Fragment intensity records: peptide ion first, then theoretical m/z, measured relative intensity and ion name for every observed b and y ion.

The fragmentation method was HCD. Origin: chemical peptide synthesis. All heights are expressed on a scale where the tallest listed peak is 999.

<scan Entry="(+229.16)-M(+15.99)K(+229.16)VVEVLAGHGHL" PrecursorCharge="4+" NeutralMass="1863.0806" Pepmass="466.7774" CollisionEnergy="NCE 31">
<ms2>
  <ion productMz="803.452" rel_int="10" label="y8"/>
  <ion productMz="798.471" rel_int="20" label="b11²⁺"/>
  <ion productMz="704.384" rel_int="100" label="y7"/>
  <ion productMz="701.431" rel_int="30" label="b9²⁺"/>
  <ion productMz="637.401" rel_int="190" label="b7²⁺"/>
  <ion productMz="591.300" rel_int="360" label="y6"/>
  <ion productMz="580.859" rel_int="819" label="b6²⁺"/>
  <ion productMz="578.336" rel_int="40" label="b12³⁺"/>
  <ion productMz="531.325" rel_int="999" label="b5²⁺"/>
  <ion productMz="520.263" rel_int="250" label="y5"/>
  <ion productMz="463.241" rel_int="70" label="y4"/>
  <ion productMz="417.270" rel_int="190" label="b3²⁺"/>
  <ion productMz="402.230" rel_int="10" label="y8²⁺"/>
  <ion productMz="367.735" rel_int="60" label="b2²⁺"/>
  <ion productMz="352.696" rel_int="50" label="y7²⁺"/>
  <ion productMz="326.182" rel_int="110" label="y3"/>
  <ion productMz="296.154" rel_int="120" label="y6²⁺"/>
  <ion productMz="269.161" rel_int="90" label="y2"/>
  <ion productMz="260.635" rel_int="60" label="y5²⁺"/>
  <ion productMz="232.124" rel_int="60" label="y4²⁺"/>
  <ion productMz="132.102" rel_int="60" label="y1"/>
</ms2>
</scan>

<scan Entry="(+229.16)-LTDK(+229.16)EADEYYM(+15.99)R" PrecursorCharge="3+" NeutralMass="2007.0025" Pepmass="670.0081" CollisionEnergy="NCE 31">
<ms2>
  <ion productMz="1092.430" rel_int="20" label="y8"/>
  <ion productMz="963.388" rel_int="40" label="y7"/>
  <ion productMz="917.453" rel_int="130" label="b11²⁺"/>
  <ion productMz="892.351" rel_int="30" label="y6"/>
  <ion productMz="843.935" rel_int="330" label="b10²⁺"/>
  <ion productMz="833.385" rel_int="110" label="y11²⁺"/>
  <ion productMz="782.861" rel_int="20" label="y10²⁺"/>
  <ion productMz="777.324" rel_int="200" label="y5"/>
  <ion productMz="762.403" rel_int="450" label="b9²⁺"/>
  <ion productMz="725.348" rel_int="290" label="y9²⁺"/>
  <ion productMz="680.872" rel_int="519" label="b8²⁺"/>
  <ion productMz="616.350" rel_int="999" label="b7²⁺"/>
  <ion productMz="559.329" rel_int="460" label="b3"/>
  <ion productMz="558.837" rel_int="90" label="b6²⁺"/>
  <ion productMz="523.318" rel_int="200" label="b5²⁺"/>
  <ion productMz="458.797" rel_int="60" label="b4²⁺"/>
  <ion productMz="444.302" rel_int="30" label="b2"/>
  <ion productMz="343.254" rel_int="120" label="b1"/>
  <ion productMz="175.119" rel_int="220" label="y1"/>
</ms2>
</scan>

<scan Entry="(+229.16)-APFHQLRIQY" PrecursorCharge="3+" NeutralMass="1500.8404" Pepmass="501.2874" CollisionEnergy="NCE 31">
<ms2>
  <ion productMz="1104.595" rel_int="10" label="y8"/>
  <ion productMz="957.526" rel_int="100" label="y7"/>
  <ion productMz="820.468" rel_int="759" label="y6"/>
  <ion productMz="692.409" rel_int="420" label="y5"/>
  <ion productMz="682.387" rel_int="130" label="b4"/>
  <ion productMz="660.891" rel_int="160" label="b9²⁺"/>
  <ion productMz="601.327" rel_int="40" label="y9²⁺"/>
  <ion productMz="596.861" rel_int="60" label="b8²⁺"/>
  <ion productMz="579.325" rel_int="100" label="y4"/>
  <ion productMz="545.328" rel_int="999" label="b3"/>
  <ion productMz="540.319" rel_int="140" label="b7²⁺"/>
  <ion productMz="479.267" rel_int="110" label="y7²⁺"/>
  <ion productMz="462.269" rel_int="30" label="b6²⁺"/>
  <ion productMz="405.727" rel_int="180" label="b5²⁺"/>
  <ion productMz="398.260" rel_int="80" label="b2"/>
  <ion productMz="341.697" rel_int="150" label="b4²⁺"/>
  <ion productMz="301.207" rel_int="220" label="b1"/>
  <ion productMz="182.081" rel_int="80" label="y1"/>
</ms2>
</scan>

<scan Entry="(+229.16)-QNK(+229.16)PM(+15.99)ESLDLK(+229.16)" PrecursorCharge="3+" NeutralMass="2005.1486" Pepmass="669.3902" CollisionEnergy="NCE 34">
<ms2>
  <ion productMz="1177.634" rel_int="50" label="y8"/>
  <ion productMz="933.545" rel_int="80" label="y6"/>
  <ion productMz="829.530" rel_int="80" label="b3"/>
  <ion productMz="824.971" rel_int="90" label="y10²⁺"/>
  <ion productMz="815.947" rel_int="50" label="b10²⁺"/>
  <ion productMz="804.503" rel_int="250" label="y5"/>
  <ion productMz="767.949" rel_int="30" label="y9²⁺"/>
  <ion productMz="759.405" rel_int="330" label="b9²⁺"/>
  <ion productMz="717.471" rel_int="170" label="y4"/>
  <ion productMz="701.892" rel_int="70" label="b8²⁺"/>
  <ion productMz="645.350" rel_int="170" label="b7²⁺"/>
  <ion productMz="604.387" rel_int="320" label="y3"/>
  <ion productMz="601.834" rel_int="190" label="b6²⁺"/>
  <ion productMz="589.320" rel_int="60" label="y8²⁺"/>
  <ion productMz="537.312" rel_int="70" label="b5²⁺"/>
  <ion productMz="489.360" rel_int="999" label="y2"/>
  <ion productMz="472.272" rel_int="140" label="b2"/>
  <ion productMz="463.795" rel_int="40" label="b4²⁺"/>
  <ion productMz="415.268" rel_int="809" label="b3²⁺"/>
  <ion productMz="376.276" rel_int="350" label="y1"/>
  <ion productMz="359.239" rel_int="40" label="y4²⁺"/>
  <ion productMz="358.229" rel_int="290" label="b1"/>
</ms2>
</scan>

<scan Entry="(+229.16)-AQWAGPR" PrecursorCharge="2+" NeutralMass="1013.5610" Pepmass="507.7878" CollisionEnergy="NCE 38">
<ms2>
  <ion productMz="743.404" rel_int="919" label="b5"/>
  <ion productMz="714.368" rel_int="290" label="y6"/>
  <ion productMz="686.382" rel_int="769" label="b4"/>
  <ion productMz="615.345" rel_int="909" label="b3"/>
  <ion productMz="586.310" rel_int="250" label="y5"/>
  <ion productMz="429.266" rel_int="999" label="b2"/>
  <ion productMz="400.230" rel_int="200" label="y4"/>
  <ion productMz="329.193" rel_int="230" label="y3"/>
  <ion productMz="301.207" rel_int="480" label="b1"/>
  <ion productMz="272.172" rel_int="180" label="y2"/>
  <ion productMz="175.119" rel_int="380" label="y1"/>
</ms2>
</scan>

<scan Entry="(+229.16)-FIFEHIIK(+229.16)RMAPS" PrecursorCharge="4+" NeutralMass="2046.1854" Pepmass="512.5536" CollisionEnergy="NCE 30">
<ms2>
  <ion productMz="903.493" rel_int="20" label="b5"/>
  <ion productMz="835.984" rel_int="20" label="y12²⁺"/>
  <ion productMz="779.442" rel_int="30" label="y11²⁺"/>
  <ion productMz="766.434" rel_int="434" label="b4"/>
  <ion productMz="705.908" rel_int="161" label="y10²⁺"/>
  <ion productMz="641.387" rel_int="575" label="y9²⁺"/>
  <ion productMz="637.391" rel_int="272" label="b3"/>
  <ion productMz="615.704" rel_int="151" label="b11³⁺"/>
  <ion productMz="592.025" rel_int="10" label="b10³⁺"/>
  <ion productMz="572.857" rel_int="999" label="y8²⁺"/>
  <ion productMz="565.334" rel_int="10" label="b7²⁺"/>
  <ion productMz="548.345" rel_int="10" label="b9³⁺"/>
  <ion productMz="519.964" rel_int="40" label="y11³⁺"/>
  <ion productMz="516.315" rel_int="868" label="y7²⁺"/>
  <ion productMz="508.792" rel_int="121" label="b6²⁺"/>
  <ion productMz="496.311" rel_int="20" label="b8³⁺"/>
  <ion productMz="490.323" rel_int="353" label="b2"/>
  <ion productMz="470.941" rel_int="40" label="y10³⁺"/>
  <ion productMz="459.773" rel_int="71" label="y6²⁺"/>
  <ion productMz="452.250" rel_int="474" label="b5²⁺"/>
  <ion productMz="427.927" rel_int="504" label="y9³⁺"/>
  <ion productMz="377.239" rel_int="81" label="b1"/>
  <ion productMz="203.103" rel_int="151" label="y2"/>
</ms2>
</scan>

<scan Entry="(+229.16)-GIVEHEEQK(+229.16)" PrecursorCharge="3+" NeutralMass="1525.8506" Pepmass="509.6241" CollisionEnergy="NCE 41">
<ms2>
  <ion productMz="765.446" rel_int="40" label="b5"/>
  <ion productMz="762.419" rel_int="270" label="y4"/>
  <ion productMz="633.377" rel_int="290" label="y3"/>
  <ion productMz="628.387" rel_int="999" label="b4"/>
  <ion productMz="512.269" rel_int="30" label="b7²⁺"/>
  <ion productMz="504.334" rel_int="270" label="y2"/>
  <ion productMz="499.344" rel_int="470" label="b3"/>
  <ion productMz="450.243" rel_int="40" label="y5²⁺"/>
  <ion productMz="447.748" rel_int="110" label="b6²⁺"/>
  <ion productMz="400.276" rel_int="420" label="b2"/>
  <ion productMz="383.226" rel_int="430" label="b5²⁺"/>
  <ion productMz="376.276" rel_int="350" label="y1"/>
  <ion productMz="287.192" rel_int="140" label="b1"/>
</ms2>
</scan>

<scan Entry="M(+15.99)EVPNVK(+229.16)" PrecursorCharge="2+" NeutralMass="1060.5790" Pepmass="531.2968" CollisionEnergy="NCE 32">
<ms2>
  <ion productMz="785.508" rel_int="40" label="y5"/>
  <ion productMz="686.440" rel_int="999" label="y4"/>
  <ion productMz="589.387" rel_int="50" label="y3"/>
  <ion productMz="475.344" rel_int="50" label="y2"/>
  <ion productMz="393.258" rel_int="50" label="y5²⁺"/>
  <ion productMz="376.276" rel_int="120" label="y1"/>
  <ion productMz="376.154" rel_int="529" label="b3"/>
  <ion productMz="343.724" rel_int="150" label="y4²⁺"/>
  <ion productMz="277.085" rel_int="270" label="b2"/>
</ms2>
</scan>

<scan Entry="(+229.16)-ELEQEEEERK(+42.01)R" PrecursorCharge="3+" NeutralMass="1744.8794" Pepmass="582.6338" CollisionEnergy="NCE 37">
<ms2>
  <ion productMz="987.483" rel_int="50" label="b6"/>
  <ion productMz="858.441" rel_int="90" label="b5"/>
  <ion productMz="729.398" rel_int="130" label="b4"/>
  <ion productMz="694.344" rel_int="80" label="y10²⁺"/>
  <ion productMz="601.339" rel_int="410" label="b3"/>
  <ion productMz="509.252" rel_int="230" label="y7²⁺"/>
  <ion productMz="472.297" rel_int="370" label="b2"/>
  <ion productMz="444.730" rel_int="130" label="y6²⁺"/>
  <ion productMz="380.209" rel_int="140" label="y5²⁺"/>
  <ion productMz="359.213" rel_int="300" label="b1"/>
  <ion productMz="315.688" rel_int="230" label="y4²⁺"/>
  <ion productMz="251.166" rel_int="160" label="y3²⁺"/>
  <ion productMz="175.119" rel_int="999" label="y1"/>
</ms2>
</scan>

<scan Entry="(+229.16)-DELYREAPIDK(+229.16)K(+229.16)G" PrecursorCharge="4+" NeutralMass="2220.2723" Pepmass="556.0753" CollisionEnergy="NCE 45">
<ms2>
  <ion productMz="1431.732" rel_int="80" label="b10"/>
  <ion productMz="1106.568" rel_int="30" label="b7"/>
  <ion productMz="790.555" rel_int="30" label="y3"/>
  <ion productMz="750.387" rel_int="260" label="b4"/>
  <ion productMz="716.370" rel_int="460" label="b10²⁺"/>
  <ion productMz="658.403" rel_int="180" label="y8²⁺"/>
  <ion productMz="626.368" rel_int="110" label="y12³⁺"/>
  <ion productMz="602.314" rel_int="40" label="b8²⁺"/>
  <ion productMz="593.882" rel_int="260" label="y7²⁺"/>
  <ion productMz="587.324" rel_int="869" label="b3"/>
  <ion productMz="583.354" rel_int="70" label="y11³⁺"/>
  <ion productMz="558.363" rel_int="579" label="y6²⁺"/>
  <ion productMz="553.788" rel_int="100" label="b7²⁺"/>
  <ion productMz="518.269" rel_int="150" label="b6²⁺"/>
  <ion productMz="509.837" rel_int="150" label="y5²⁺"/>
  <ion productMz="474.240" rel_int="999" label="b2"/>
  <ion productMz="453.748" rel_int="240" label="b5²⁺"/>
  <ion productMz="453.295" rel_int="230" label="y4²⁺"/>
  <ion productMz="433.297" rel_int="250" label="y2"/>
  <ion productMz="395.781" rel_int="619" label="y3²⁺"/>
  <ion productMz="345.197" rel_int="539" label="b1"/>
</ms2>
</scan>